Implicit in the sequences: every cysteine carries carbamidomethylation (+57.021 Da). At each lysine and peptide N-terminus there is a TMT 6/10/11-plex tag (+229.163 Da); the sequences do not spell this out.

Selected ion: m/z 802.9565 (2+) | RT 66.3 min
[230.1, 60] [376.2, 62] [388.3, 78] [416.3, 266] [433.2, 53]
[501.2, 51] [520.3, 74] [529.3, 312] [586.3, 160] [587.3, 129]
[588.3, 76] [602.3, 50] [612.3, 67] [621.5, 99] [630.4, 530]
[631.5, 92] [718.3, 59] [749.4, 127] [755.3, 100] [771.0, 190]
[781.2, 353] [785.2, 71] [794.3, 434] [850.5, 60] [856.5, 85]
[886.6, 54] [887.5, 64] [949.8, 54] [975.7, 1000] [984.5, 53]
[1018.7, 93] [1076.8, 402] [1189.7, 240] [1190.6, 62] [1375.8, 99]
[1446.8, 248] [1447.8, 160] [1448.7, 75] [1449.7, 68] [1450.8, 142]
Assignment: WLTPEQTSGK
How sure: secure, 99%
Elemental formula: C67[13C]8H119N15[15N]2O21
Precursor mass error: +0.6 ppm
Bond coverage: 8 of 9
Organism: Homo sapiens
Measured neutral mass: 1603.898 Da
Termini: one end was not made by the enzyme
What each peak is: 975.7 y7; 630.4 b3; 794.3 precursor-H2O++; 1076.8 y8; 529.3 b2; 416.3 b1; 1189.7 y9; 586.3 y9-H2O++; 749.4 y5; 621.5 y4; 631.5 b3 M+1; 856.5 b5; 388.3 a1; 520.3 y3; 612.3 b3-H2O; 376.2 y1; 1190.6 y9 M+1; 984.5 b6; 433.2 y2; 501.2 a2; 602.3 a3

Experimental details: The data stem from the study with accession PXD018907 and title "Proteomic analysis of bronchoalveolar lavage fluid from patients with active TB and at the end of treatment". The sample was prepared from Homo sapiens. Conditions of this sample: material: bronchoalveolar lavage fluid supernatant; mixed groups: active TB pretreatment and end of treatment in one TMT set; extract: albumin and IgG depleted, C18 StageTip fractionated peptides; fraction: fraction 6. For digestion, trypsin was used. Acquisition: CID on Orbitrap Fusion Lumos. Expect fragment mass errors of up to 0.5 m/z.